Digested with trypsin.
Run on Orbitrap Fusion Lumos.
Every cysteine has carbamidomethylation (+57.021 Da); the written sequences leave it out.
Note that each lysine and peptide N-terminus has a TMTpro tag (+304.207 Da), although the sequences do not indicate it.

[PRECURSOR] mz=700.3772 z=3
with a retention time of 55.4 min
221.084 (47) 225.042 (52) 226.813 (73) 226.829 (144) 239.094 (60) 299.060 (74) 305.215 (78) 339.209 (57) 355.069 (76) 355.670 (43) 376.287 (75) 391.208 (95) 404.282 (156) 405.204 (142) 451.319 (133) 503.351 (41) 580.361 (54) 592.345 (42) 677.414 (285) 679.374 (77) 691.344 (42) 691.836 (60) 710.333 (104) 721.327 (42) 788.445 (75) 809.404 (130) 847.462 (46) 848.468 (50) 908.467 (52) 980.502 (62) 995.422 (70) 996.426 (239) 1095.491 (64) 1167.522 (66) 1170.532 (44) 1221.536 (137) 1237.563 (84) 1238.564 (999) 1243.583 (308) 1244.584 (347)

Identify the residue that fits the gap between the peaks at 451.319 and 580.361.
The interval measures 129.042 and matches glutamate (E), residue mass 129.043.

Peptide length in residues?
The peptide is 13 residues long.

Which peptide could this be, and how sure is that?
EM(ox)EVVDATVQPEK
P(correct): 0.99

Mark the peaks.
- 305.22: intact tag
- 339.21: y3²⁺
- 451.32: y1
- 580.36: y2
- 677.41: y3
- 710.33: b3
- 788.45: y4-NH3
- 809.40: b4
- 908.47: b5

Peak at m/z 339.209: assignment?
The ion y3²⁺ gives the peak at m/z 339.209; it corresponds to the last 3 residues (PEK), charge 2+.

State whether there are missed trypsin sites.
No site was missed.

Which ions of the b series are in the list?
b3, b4 and b5.